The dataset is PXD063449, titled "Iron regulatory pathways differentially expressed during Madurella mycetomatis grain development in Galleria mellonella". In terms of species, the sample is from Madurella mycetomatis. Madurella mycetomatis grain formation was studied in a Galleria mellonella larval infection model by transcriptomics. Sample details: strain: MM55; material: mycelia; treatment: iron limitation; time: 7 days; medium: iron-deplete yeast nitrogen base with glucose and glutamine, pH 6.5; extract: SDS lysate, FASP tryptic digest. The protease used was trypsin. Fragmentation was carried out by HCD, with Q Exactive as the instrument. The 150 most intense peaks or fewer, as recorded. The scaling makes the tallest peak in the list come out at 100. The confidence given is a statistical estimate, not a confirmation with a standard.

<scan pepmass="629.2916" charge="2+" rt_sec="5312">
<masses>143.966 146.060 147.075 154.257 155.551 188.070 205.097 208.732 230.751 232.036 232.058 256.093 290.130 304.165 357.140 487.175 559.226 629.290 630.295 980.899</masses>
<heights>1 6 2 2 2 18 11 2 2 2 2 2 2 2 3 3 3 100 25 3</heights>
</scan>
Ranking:
#1 GFGSETEFVVW	uncertain, 60%
#2 something unlisted	uncertain, 40%
Ions assigned: 304.165 -> y2 | 205.097 -> b2 | 629.290 -> precursor^2